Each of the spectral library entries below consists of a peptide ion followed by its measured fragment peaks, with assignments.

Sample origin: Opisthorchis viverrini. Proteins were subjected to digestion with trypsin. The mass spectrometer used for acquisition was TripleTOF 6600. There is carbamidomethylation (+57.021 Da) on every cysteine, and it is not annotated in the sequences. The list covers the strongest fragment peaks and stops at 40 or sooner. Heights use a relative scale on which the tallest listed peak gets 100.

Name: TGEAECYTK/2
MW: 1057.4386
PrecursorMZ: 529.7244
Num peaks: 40
113.07 11
129.10 6 y(1)-H2O
131.08 15 a(2)
147.12 9 y(1)
159.07 34 b(2)
175.12 6
187.08 7
201.09 11 internal EA
248.17 11 y(2)
258.11 9 internal GEA
270.11 9 b(3)-H2O
288.11 21 b(3)
288.13 23
359.16 13 b(4)
425.16 7
488.21 6 b(5)
570.79 6
571.23 21
571.27 32 y(4)
635.30 9
700.29 62 y(5)
700.31 11
700.32 9
713.37 11
716.83 6
753.33 11 y(6)-H2O
771.33 100 y(6)
771.35 79
771.40 13
772.38 6
811.32 11 b(7)
882.38 19 y(7)-H2O
900.37 23 y(7)
900.40 38
940.35 6 y(8)-NH3
957.36 30
957.41 47 y(8)
957.44 38
1040.44 54
1058.43 98
Posterior probability: 99%

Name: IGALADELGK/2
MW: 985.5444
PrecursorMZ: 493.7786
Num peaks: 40
136.07 8
143.13 6
159.12 6
171.11 18 b(2)
172.12 6
186.13 5 y(2)-H2O
189.09 8
204.13 5 y(2)
213.16 5
242.14 11
242.16 18 b(3)
272.17 6
313.19 8 internal GALA
327.24 18 a(4)
355.25 5 b(4)
398.29 5
398.72 5
409.22 5
457.81 5
487.26 8
488.27 5
489.24 5
552.29 6
561.27 16
561.30 6 y(5)
632.33 55 y(6)
636.81 8
727.40 8 y(7)-H2O
745.41 41 y(7)
746.43 11
773.43 9
774.40 8
816.43 21 y(8)
816.47 32
873.45 87 y(9)
873.50 42
873.52 21
874.44 11
874.48 18
986.55 100 prec
Posterior probability: 99%